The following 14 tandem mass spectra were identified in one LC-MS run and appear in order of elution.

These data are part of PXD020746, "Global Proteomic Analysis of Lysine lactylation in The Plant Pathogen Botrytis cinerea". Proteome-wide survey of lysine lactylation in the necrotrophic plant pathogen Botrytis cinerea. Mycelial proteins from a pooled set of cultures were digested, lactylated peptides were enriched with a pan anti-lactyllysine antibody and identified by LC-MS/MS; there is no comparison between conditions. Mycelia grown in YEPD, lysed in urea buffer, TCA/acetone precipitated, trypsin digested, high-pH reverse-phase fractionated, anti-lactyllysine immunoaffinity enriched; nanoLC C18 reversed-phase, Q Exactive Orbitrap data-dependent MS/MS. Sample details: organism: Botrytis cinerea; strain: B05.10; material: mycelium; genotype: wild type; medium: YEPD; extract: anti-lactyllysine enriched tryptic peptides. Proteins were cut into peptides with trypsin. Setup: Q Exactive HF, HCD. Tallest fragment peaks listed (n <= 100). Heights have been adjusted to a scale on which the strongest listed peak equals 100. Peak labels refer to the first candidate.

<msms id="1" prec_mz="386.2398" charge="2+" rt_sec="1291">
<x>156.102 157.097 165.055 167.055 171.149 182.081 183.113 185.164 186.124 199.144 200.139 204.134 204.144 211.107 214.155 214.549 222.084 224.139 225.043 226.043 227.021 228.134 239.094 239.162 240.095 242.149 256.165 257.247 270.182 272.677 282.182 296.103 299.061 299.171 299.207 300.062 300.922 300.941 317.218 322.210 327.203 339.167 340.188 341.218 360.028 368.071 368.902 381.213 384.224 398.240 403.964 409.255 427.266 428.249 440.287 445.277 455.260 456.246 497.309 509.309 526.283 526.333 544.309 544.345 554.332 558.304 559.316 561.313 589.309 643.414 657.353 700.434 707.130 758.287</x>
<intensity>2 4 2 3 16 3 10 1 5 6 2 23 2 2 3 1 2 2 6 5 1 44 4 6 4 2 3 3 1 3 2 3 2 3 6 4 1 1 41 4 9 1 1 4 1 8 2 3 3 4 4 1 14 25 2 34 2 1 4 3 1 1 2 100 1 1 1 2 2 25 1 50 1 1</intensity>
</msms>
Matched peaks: 157.097 internal GV, 171.149 internal VV-CO, 186.124 y2-H2O+, 199.144 internal VV, 200.139 a3+, 204.134 y2+, 214.155 internal QL-CO, 228.134 b3+, 242.149 internal QL, 256.165 internal GVV, 272.677 y5++, 299.171 internal QLG, 299.207 y3-H2O+, 317.218 y3+, 322.210 y6++, 327.203 b4+, 341.218 internal VQL, 384.224 internal GVVQ, 398.240 internal VQLG, 427.266 y4-H2O+, 428.249 y4-NH3+, 440.287 internal VVQL, 445.277 y4+, 455.260 b5+, 544.345 y5+, 643.414 y6+, 700.434 y7+
Leading candidate: AGVVQLGK - 0.99

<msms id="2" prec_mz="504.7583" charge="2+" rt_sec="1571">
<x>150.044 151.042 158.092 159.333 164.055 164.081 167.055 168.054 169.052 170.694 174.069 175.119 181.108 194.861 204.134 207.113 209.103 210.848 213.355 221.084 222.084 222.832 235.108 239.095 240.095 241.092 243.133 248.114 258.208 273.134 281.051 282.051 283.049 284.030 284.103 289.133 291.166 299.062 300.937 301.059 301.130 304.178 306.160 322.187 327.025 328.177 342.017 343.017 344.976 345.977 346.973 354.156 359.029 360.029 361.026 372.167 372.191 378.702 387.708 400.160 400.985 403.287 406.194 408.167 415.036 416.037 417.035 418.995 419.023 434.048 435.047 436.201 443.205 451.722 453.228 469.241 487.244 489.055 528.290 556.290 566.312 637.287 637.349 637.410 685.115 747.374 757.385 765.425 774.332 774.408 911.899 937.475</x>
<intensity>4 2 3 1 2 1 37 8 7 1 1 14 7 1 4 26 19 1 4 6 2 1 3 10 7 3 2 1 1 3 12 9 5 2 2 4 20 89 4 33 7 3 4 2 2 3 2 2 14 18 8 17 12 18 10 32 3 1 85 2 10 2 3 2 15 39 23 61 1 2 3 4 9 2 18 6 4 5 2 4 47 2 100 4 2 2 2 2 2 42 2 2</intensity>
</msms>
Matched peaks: 158.092 y1-NH3+, 175.119 y1+, 181.108 internal HA-CO, 207.113 a2+, 209.103 internal HA, 235.108 b2+, 273.134 internal YH-CO, 289.133 y2-NH3+, 301.130 internal YH, 306.160 y2+, 322.187 internal HAL, 354.156 b3-H2O+, 372.167 b3+, 387.708 y6++, 436.201 y3-NH3+, 443.205 b4+, 453.228 y3+, 469.241 y7++, 528.290 a5+, 556.290 b5+, 566.312 y4+, 637.349 y5+, 757.385 y6-NH3+, 774.408 y6+, 937.475 y7+
Leading candidate: AYHALFMR - 0.99

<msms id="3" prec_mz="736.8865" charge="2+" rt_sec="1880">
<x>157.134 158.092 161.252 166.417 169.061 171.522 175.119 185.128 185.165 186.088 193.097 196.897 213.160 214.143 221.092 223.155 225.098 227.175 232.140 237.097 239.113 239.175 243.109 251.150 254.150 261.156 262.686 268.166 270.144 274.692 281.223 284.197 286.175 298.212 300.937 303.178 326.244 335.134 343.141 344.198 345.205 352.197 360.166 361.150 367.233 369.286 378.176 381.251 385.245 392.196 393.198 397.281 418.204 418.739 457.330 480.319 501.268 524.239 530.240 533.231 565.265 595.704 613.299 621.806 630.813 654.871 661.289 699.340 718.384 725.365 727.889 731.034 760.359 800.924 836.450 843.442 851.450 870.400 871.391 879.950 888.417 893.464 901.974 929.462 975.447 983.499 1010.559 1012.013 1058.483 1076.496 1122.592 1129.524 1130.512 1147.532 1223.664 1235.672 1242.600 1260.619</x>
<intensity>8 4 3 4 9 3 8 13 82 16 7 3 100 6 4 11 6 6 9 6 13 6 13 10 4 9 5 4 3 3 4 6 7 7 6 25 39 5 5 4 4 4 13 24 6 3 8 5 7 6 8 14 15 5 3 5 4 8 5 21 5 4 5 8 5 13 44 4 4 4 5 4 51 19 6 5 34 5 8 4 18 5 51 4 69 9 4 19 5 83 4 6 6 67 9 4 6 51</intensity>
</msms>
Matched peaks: 157.134 internal LA-CO, 158.092 y1-NH3+, 175.119 y1+, 185.128 internal LA, 185.165 a2+, 213.160 b2+, 227.175 internal IL, 232.140 y2+, 268.166 internal LAT-H2O, 286.175 internal LAT, 298.212 internal ILA, 303.178 y3+, 326.244 b3+, 369.286 a4+, 397.281 b4+, 418.204 y4+, 480.319 b5-H2O+, 530.240 y10-NH3++, 533.231 y5+, 565.265 y11-H2O++, 621.806 y12-H2O++, 630.813 y12++, 661.289 y6+, 727.889 parent-H2O++, 760.359 y7+, 870.400 y8-H2O+, 871.391 y8-NH3+, 888.417 y8+, 975.447 y9+, 1058.483 y10-H2O+, 1076.496 y10+, 1129.524 y11-H2O+, 1130.512 y11-NH3+, 1147.532 y11+, 1242.600 y12-H2O+, 1260.619 y12+
Leading candidate: VILATSQVQDDAGR - 0.99

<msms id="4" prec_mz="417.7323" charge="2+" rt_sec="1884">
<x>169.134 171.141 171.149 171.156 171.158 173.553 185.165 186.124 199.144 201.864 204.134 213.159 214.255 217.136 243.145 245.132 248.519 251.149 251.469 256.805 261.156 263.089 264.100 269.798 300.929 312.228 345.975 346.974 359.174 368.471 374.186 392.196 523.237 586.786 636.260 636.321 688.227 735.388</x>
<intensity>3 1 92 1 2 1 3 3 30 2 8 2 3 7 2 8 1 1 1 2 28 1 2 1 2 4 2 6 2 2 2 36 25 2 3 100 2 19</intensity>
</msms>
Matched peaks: 171.149 a2+, 185.165 internal VL-CO, 186.124 y2-H2O+, 199.144 b2+, 204.134 y2+, 213.159 internal VL, 217.136 internal LM-CO, 243.145 y3-H2O+, 245.132 internal LM, 261.156 y3+, 263.089 internal MM, 312.228 b3+, 374.186 y4-H2O+, 392.196 y4+, 523.237 y5+, 636.321 y6+, 735.388 y7+
Leading candidate: VVLMMGGK - 0.99

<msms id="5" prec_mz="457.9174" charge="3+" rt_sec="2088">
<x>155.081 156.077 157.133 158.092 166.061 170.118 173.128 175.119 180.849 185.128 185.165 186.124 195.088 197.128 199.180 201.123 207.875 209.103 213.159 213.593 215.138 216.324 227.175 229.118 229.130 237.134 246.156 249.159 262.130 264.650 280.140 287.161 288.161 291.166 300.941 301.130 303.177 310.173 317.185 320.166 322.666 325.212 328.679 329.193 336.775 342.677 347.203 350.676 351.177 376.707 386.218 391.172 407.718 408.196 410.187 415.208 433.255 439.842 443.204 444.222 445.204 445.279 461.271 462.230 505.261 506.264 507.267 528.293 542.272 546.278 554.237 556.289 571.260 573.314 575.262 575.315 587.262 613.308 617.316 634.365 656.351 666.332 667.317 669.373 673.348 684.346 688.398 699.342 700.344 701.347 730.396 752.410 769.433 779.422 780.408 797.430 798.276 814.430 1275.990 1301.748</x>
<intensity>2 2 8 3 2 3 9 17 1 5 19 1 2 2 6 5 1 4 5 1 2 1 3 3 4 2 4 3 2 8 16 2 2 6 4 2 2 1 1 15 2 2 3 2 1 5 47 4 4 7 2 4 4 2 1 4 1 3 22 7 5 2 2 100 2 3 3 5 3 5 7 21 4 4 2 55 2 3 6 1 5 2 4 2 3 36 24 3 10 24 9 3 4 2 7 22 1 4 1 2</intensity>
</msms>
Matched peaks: 158.092 y1-NH3+, 175.119 y1+, 199.180 internal LL-CO, 201.123 internal LD-CO, 209.103 internal AH, 227.175 internal LL, 229.118 internal LD, 229.130 y2-NH3+, 246.156 y2+, 262.130 b3-H2O+, 280.140 b3+, 288.161 y5++, 301.130 internal HY, 329.193 y3-H2O+, 342.677 b6++, 347.203 y3+, 415.208 a4+, 443.204 b4+, 444.222 y4-H2O+, 445.204 y4-NH3+, 462.230 y4+, 528.293 a5+, 542.272 internal HYIQ, 556.289 b5+, 575.315 y5+, 656.351 a6+, 666.332 b6-H2O+, 667.317 b6-NH3+, 684.346 b6+, 688.398 y6+, 769.433 a7+, 779.422 b7-H2O+, 780.408 b7-NH3+, 797.430 b7+
Leading candidate: AAHYIQLLDTAR - 0.99

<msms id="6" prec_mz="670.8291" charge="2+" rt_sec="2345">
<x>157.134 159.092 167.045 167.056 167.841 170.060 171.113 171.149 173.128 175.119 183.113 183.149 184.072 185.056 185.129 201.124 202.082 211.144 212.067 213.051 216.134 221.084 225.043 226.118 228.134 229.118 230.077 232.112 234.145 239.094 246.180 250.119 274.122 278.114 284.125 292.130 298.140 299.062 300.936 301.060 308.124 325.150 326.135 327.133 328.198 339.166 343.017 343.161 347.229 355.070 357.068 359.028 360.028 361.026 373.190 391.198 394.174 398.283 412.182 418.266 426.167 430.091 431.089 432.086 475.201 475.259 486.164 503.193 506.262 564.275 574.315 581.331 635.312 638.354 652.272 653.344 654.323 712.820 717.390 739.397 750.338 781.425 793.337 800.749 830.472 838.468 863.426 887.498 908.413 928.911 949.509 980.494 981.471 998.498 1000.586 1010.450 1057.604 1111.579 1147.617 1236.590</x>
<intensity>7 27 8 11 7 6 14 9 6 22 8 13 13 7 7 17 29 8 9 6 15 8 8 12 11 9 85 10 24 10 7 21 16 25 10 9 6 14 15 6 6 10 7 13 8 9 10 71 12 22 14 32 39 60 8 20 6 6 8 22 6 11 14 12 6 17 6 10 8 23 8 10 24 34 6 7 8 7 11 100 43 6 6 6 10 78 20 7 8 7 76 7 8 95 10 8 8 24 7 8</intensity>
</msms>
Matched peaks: 202.082 a2+, 212.067 b2-H2O+, 213.051 b2-NH3+, 216.134 y2-H2O+, 230.077 b2+, 234.145 y2+, 292.130 internal GYA, 325.150 b3-H2O+, 326.135 b3-NH3+, 343.161 b3+, 347.229 y3+, 373.190 internal LC[+57.0215]V, 418.266 y4+, 475.201 a4+, 486.164 b4-NH3+, 503.193 b4+, 581.331 y5+, 638.354 y6+, 739.397 y7+, 838.468 y8+, 980.494 y9-H2O+, 981.471 y9-NH3+, 998.498 y9+, 1111.579 y10+
Leading candidate: NDLC[+57.0215]VTGYALSK - 0.99

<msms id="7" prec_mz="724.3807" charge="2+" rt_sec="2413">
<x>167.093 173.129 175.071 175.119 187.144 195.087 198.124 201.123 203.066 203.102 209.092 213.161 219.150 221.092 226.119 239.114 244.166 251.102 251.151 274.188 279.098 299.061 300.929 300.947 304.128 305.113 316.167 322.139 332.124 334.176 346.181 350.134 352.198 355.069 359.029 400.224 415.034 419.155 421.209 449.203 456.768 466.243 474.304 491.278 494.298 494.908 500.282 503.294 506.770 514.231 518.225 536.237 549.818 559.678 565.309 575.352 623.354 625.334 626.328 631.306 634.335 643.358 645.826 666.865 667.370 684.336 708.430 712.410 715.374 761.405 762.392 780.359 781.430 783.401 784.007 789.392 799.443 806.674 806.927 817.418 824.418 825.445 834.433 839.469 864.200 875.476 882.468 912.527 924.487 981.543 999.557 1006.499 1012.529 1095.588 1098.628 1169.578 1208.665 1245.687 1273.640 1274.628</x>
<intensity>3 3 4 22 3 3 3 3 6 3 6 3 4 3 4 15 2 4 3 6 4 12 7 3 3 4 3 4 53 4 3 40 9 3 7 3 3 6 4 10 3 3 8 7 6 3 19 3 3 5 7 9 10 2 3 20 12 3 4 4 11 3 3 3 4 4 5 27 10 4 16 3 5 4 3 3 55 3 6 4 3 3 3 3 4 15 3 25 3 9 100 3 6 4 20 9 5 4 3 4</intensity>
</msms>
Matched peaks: 173.129 internal SL-CO, 175.071 a2+, 175.119 y1+, 201.123 internal SL, 203.066 b2+, 213.161 internal LV, 239.114 internal HT, 274.188 y2+, 316.167 internal SFV-H2O, 322.139 a3+, 332.124 b3-H2O+, 334.176 internal SFV, 350.134 b3+, 400.224 y7++, 421.209 a4+, 449.203 b4+, 456.768 y8++, 474.304 y4+, 491.278 y9-H2O++, 500.282 y9++, 518.225 b5-H2O+, 536.237 b5+, 549.818 y10++, 575.352 y5+, 623.354 y11++, 631.306 b6-H2O+, 666.865 y12++, 667.370 y12++ isotope, 712.410 y6+, 715.374 parent-H2O++, 781.430 y7-H2O+, 799.443 y7+, 912.527 y8+, 981.543 y9-H2O+, 999.557 y9+, 1098.628 y10+, 1245.687 y11+, 1273.640 b12+
Leading candidate: DSFVSLSHTSLVR - 0.99

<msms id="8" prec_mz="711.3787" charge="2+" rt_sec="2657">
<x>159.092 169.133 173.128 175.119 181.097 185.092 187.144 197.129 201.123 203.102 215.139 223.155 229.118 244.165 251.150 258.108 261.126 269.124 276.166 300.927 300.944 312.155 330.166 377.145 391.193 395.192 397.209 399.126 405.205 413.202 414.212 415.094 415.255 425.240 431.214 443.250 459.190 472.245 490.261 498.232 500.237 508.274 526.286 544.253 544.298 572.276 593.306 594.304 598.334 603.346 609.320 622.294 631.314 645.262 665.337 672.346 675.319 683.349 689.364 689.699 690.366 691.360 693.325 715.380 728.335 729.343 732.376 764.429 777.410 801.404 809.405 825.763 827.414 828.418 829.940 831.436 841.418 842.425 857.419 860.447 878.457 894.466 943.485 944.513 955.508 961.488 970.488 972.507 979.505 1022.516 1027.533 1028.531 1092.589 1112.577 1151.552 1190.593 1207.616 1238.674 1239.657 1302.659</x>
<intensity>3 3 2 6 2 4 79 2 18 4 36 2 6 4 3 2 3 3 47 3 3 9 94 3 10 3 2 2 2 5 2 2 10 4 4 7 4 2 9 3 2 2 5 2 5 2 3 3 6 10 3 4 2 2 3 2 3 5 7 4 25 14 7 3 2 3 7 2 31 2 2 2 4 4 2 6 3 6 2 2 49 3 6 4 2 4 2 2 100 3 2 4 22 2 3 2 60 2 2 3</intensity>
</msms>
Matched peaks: 173.128 internal SI-CO, 175.119 y1+, 185.092 internal TT-H2O, 187.144 a2+, 197.129 b2-H2O+, 201.123 internal SI, 203.102 internal TT, 215.139 b2+, 229.118 internal LD, 276.166 y2+, 312.155 b3-H2O+, 330.166 b3+, 391.193 y3+, 415.255 a4+, 425.240 b4-H2O+, 431.214 internal DITT, 443.250 b4+, 490.261 y4+, 526.286 b5-H2O+, 544.298 b5+, 603.346 y5+, 732.376 b7+, 777.410 y7+, 801.404 b8-H2O+, 860.447 y8-H2O+, 878.457 y8+, 961.488 y9-H2O+, 979.505 y9+, 1092.589 y10+, 1190.593 y11-NH3+, 1207.616 y11+
Leading candidate: TLDITTSSIVDTR - 0.99
Likely co-fragmented peptide: ERPDM[+15.9949]VLIMTVHPGFGGQK [z=3] - 498.232 b4+, 593.306 y6+, 645.262 b5+, 827.414 y8+, 857.419 b7+, 1027.533 y10+

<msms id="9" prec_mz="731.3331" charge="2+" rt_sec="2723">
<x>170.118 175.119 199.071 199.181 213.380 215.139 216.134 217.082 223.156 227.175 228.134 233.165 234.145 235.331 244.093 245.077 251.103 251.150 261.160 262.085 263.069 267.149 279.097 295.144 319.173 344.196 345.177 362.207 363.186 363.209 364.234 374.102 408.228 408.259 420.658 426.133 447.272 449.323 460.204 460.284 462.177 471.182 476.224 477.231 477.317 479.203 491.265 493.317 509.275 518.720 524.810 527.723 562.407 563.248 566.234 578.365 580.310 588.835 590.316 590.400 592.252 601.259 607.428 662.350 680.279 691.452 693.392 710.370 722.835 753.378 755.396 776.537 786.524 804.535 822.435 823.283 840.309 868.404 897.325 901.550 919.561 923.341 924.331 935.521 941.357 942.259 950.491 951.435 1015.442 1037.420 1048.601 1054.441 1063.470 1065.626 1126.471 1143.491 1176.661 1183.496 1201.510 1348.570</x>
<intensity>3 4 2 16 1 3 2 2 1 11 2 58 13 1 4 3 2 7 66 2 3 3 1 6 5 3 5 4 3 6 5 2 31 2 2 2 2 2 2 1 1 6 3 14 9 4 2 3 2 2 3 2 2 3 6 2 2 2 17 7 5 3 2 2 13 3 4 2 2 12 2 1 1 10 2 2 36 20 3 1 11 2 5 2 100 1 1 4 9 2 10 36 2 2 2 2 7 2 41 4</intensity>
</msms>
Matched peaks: 175.119 y1+, 215.139 internal IT, 233.165 a2+, 261.160 b2+, 262.085 internal TC[+57.0215], 267.149 internal FF-CO, 295.144 internal FF, 319.173 y3+, 344.196 internal FIT-H2O, 362.207 internal FIT, 408.228 b3+, 420.658 y7++, 462.177 y4-NH3+, 471.182 y8++, 479.203 y4+, 509.275 internal FFIT, 518.720 y9-H2O++, 527.723 y9++, 566.234 y5+, 592.252 y10-H2O++, 601.259 y10++, 680.279 y6+, 823.283 y7-NH3+, 840.309 y7+, 923.341 y8-H2O+, 924.331 y8-NH3+, 941.357 y8+, 1037.420 y9-NH3+, 1054.441 y9+, 1126.471 b9-NH3+, 1143.491 b9+, 1183.496 b10-NH3+, 1201.510 y10+, 1348.570 y11+
Leading candidate: LFFITC[+57.0215]NSC[+57.0215]GSR - 0.99

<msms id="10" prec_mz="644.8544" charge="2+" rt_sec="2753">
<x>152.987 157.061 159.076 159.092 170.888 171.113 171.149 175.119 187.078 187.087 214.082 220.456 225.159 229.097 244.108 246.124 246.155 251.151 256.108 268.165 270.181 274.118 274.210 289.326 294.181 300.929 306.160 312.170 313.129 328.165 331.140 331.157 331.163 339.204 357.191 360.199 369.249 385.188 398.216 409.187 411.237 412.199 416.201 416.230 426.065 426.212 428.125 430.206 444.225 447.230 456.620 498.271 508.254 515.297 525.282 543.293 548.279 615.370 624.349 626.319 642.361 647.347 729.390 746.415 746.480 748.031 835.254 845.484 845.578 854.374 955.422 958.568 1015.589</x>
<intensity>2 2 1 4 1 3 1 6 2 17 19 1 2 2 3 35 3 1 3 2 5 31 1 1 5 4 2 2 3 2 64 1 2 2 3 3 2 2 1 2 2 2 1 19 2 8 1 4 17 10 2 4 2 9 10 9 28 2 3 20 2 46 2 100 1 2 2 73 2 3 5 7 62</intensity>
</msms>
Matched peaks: 159.092 imm(W), 171.113 internal GL, 175.119 y1+, 244.108 internal WG, 246.124 a2+, 246.155 y2+, 256.108 b2-H2O+, 270.181 internal GLV, 274.118 b2+, 313.129 b3-H2O+, 331.140 b3+, 357.191 internal WGL, 360.199 y3+, 369.249 internal GLVV, 416.230 a4+, 426.212 b4-H2O+, 430.206 y4-NH3+, 444.225 b4+, 447.230 y4+, 515.297 a5+, 525.282 b5-H2O+, 543.293 b5+, 548.279 y5+, 624.349 b6-H2O+, 642.361 b6+, 647.347 y6+, 729.390 y7-NH3+, 746.415 y7+, 845.484 y8+, 958.568 y9+, 1015.589 y10+
Leading candidate: SWGLVVVTSNAR - 0.99

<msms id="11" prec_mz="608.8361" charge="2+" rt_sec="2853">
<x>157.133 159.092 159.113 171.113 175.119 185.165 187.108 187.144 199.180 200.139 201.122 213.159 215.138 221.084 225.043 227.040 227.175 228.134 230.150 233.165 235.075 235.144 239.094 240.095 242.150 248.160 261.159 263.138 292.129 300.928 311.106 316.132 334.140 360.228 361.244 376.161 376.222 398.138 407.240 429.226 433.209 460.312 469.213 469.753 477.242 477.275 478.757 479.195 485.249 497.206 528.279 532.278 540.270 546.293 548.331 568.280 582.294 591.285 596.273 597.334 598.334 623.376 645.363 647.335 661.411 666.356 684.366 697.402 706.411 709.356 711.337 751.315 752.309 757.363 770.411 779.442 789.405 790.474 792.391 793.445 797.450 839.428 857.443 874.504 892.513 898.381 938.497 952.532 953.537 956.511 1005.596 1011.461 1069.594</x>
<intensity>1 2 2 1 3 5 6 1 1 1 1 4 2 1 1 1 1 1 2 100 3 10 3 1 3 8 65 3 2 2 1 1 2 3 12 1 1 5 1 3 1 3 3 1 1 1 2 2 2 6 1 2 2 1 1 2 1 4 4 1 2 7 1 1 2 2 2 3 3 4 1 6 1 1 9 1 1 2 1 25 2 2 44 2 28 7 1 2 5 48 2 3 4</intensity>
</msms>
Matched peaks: 159.113 internal VS-CO, 185.165 internal LV-CO, 187.108 internal VS, 187.144 internal LT-CO, 213.159 internal LV, 215.138 internal LT, 230.150 y2-H2O+, 233.165 a2+, 235.075 internal SM[+15.9949], 235.144 internal YV-CO, 248.160 y2+, 261.159 b2+, 263.138 internal YV, 311.106 internal M[+15.9949]Y, 316.132 internal VSM[+15.9949]-H2O, 334.140 internal VSM[+15.9949], 360.228 b3+, 361.244 y3+, 376.222 internal YVL, 398.138 internal SM[+15.9949]Y, 429.226 y7++, 460.312 y4+, 469.753 y8-H2O++, 478.757 y8++, 497.206 internal VSM[+15.9949]Y, 623.376 y5+, 706.411 y6-CH4SO+, 757.363 b6+, 770.411 y6+, 793.445 y7-CH4SO+, 839.428 y7-H2O+, 857.443 y7+, 892.513 y8-CH4SO+, 938.497 y8-H2O+, 956.511 y8+, 1005.596 y9-CH4SO+, 1069.594 y9+
Leading candidate: FLVSM[+15.9949]YVLTK - 0.99

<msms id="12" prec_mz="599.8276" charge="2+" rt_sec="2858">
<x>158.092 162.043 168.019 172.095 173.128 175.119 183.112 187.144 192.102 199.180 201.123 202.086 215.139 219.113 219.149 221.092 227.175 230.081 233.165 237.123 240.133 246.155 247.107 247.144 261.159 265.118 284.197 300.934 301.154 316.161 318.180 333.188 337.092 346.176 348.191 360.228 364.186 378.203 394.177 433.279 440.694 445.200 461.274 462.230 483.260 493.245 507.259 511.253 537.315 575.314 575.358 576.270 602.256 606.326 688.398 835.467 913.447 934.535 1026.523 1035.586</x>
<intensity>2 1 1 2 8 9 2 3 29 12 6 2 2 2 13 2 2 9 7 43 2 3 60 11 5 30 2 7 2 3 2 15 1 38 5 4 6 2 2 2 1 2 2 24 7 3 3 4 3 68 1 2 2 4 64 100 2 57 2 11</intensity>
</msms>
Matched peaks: 158.092 y1-NH3+, 173.128 internal TV-CO, 175.119 y1+, 183.112 internal TV-H2O, 199.180 internal II-CO, 201.123 internal TV, 219.149 internal VF-CO, 227.175 internal II, 233.165 internal FI-CO, 237.123 a2+, 246.155 y2+, 247.107 b2-H2O+, 247.144 internal VF, 261.159 internal FI, 265.118 b2+, 316.161 y3-NH3+, 333.188 y3+, 346.176 b3-H2O+, 348.191 internal TVF, 360.228 internal VFI, 364.186 b3+, 445.200 y4-NH3+, 461.274 internal TVFI, 462.230 y4+, 483.260 a4+, 493.245 b4-H2O+, 511.253 b4+, 575.314 y5+, 606.326 b5-H2O+, 688.398 y6+, 835.467 y7+, 934.535 y8+, 1035.586 y9+
Leading candidate: YTVFIIESAR - 0.99

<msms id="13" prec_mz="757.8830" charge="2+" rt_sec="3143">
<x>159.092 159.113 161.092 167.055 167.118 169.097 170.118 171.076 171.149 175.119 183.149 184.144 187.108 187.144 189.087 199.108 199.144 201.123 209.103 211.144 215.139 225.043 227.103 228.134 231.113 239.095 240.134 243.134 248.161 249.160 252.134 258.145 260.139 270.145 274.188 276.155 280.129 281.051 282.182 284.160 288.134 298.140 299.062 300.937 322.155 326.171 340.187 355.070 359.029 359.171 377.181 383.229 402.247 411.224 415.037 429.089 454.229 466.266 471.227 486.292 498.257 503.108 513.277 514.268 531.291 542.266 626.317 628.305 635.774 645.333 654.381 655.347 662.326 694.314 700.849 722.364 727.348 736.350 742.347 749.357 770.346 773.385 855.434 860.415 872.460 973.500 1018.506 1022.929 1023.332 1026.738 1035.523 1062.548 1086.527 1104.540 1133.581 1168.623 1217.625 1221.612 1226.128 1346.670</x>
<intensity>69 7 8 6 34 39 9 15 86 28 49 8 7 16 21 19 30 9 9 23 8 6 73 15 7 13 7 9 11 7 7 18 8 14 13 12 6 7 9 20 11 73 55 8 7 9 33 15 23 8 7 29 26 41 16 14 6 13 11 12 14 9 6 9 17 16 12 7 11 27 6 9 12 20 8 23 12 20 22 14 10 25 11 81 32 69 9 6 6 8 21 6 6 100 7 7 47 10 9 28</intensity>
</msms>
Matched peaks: 169.097 b2+, 248.161 y2+, 270.145 a3+, 280.129 b3-H2O+, 298.140 b3+, 340.187 internal PEI, 383.229 a4+, 411.224 b4+, 471.227 internal PEIM, 498.257 y4+, 514.268 a5+, 542.266 b5+, 626.317 y5+, 655.347 b6+, 722.364 y12++, 773.385 y6+, 860.415 y7+, 973.500 y8+, 1086.527 b10-H2O+, 1104.540 b10+, 1217.625 y10+, 1346.670 y11+
Leading candidate: APEIMLSFQSYTK - 0.99

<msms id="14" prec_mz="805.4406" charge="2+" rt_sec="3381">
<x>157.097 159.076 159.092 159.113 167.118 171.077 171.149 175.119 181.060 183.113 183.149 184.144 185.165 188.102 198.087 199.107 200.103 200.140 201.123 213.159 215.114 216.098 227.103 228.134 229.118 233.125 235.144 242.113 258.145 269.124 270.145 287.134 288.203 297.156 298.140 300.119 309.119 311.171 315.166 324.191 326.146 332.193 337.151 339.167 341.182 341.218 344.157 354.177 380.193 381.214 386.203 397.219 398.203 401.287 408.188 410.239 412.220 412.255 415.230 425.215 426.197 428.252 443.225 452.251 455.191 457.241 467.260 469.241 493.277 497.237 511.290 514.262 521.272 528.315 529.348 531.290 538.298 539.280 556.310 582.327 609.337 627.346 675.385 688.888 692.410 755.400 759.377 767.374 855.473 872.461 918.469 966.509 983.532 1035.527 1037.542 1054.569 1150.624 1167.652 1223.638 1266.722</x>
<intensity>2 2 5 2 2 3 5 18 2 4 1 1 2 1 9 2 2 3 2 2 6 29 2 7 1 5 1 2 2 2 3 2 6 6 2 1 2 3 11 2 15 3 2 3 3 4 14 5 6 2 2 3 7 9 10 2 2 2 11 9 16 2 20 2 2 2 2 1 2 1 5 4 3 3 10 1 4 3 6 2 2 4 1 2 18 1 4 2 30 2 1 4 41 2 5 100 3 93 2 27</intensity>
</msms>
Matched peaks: 159.076 internal AS, 175.119 y1+, 185.165 internal VI-CO, 188.102 a3+, 198.087 b3-H2O+, 200.103 internal AQ, 200.140 internal QV-CO, 213.159 internal VI, 216.098 b3+, 228.134 internal QV, 269.124 internal ASQ-H2O, 287.134 internal ASQ, 288.203 y2+, 297.156 internal SQV-H2O, 315.166 internal SQV, 326.146 b4-H2O+, 341.218 internal QVI, 344.157 b4+, 386.203 internal ASQV, 401.287 y3+, 412.255 internal QVIA, 415.230 a5+, 425.215 b5-H2O+, 426.197 b5-NH3+, 428.252 internal SQVI, 443.225 b5+, 455.191 internal QYY, 528.315 a6+, 529.348 y4+, 538.298 b6-H2O+, 539.280 b6-NH3+, 556.310 b6+, 609.337 b7-H2O+, 627.346 b7+, 675.385 y5-NH3+, 692.410 y5+, 755.400 b8+, 855.473 y6+, 918.469 b9+, 966.509 y7-NH3+, 983.532 y7+, 1037.542 y8-NH3+, 1054.569 y8+, 1150.624 y9-NH3+, 1167.652 y9+, 1266.722 y10+
Leading candidate: GASQVIAQYYQLIR - 0.99